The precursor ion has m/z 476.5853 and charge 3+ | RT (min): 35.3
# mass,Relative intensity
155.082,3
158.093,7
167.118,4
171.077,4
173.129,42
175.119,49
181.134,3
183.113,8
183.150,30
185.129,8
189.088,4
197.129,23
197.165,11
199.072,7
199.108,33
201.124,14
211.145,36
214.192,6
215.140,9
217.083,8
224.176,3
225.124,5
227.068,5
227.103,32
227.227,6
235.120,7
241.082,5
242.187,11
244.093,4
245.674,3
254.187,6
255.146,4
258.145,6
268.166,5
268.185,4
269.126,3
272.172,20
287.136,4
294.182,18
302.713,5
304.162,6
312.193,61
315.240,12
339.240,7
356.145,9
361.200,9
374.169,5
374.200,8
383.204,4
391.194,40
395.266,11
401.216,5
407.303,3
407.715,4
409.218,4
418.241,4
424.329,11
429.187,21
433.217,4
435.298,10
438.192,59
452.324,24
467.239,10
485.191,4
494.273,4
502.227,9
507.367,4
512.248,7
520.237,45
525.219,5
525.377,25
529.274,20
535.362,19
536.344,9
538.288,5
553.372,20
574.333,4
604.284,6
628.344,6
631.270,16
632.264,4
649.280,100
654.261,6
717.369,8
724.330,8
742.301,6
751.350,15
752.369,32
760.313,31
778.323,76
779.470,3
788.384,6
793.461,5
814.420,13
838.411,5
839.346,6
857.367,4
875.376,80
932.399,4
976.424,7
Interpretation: KIPLTPEEESER (prob. 99%)
Modifications: none | Molecular formula: C61H102N16O23 | Calculated mass: 1426.7304 Da | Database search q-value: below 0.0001
Annotation:
158.093: y1-NH3
175.119: y1
183.150: int IP-CO
189.088: int ES-CO
197.129: int LT-H2O
199.072: int ES-H2O
199.108: int TP
211.145: int IP
214.192: a2
215.140: int LT
217.083: int ES
224.176: b2-H2O
227.103: int PE
242.187: b2
268.185: b5-H2O 2+
287.136: y2-NH3
294.182: int PLT-H2O
304.162: y2
312.193: int PLT
339.240: b3
356.145: int PEE
374.169: y3-NH3
391.194: y3
424.329: a4
429.187: y7-H2O 2+
435.298: b4-NH3
438.192: y7 2+
452.324: b4
485.191: int PEEE
502.227: y4-H2O
520.237: y4
525.377: a5
535.362: b5-H2O
536.344: b5-NH3
538.288: int PLTPE
553.372: b5
631.270: y5-H2O
649.280: y5
760.313: y6-H2O
778.323: y6
779.470: b7
857.367: y7-H2O
875.376: y7
976.424: y8

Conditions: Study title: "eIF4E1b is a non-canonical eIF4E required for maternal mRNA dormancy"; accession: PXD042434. Species sampled: Danio rerio. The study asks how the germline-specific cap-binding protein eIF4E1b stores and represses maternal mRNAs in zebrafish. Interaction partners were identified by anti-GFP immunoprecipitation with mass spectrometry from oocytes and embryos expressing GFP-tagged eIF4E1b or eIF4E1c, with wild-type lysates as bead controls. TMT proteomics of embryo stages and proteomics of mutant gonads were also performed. The peptides result from digestion with trypsin. The method of fragmentation was HCD.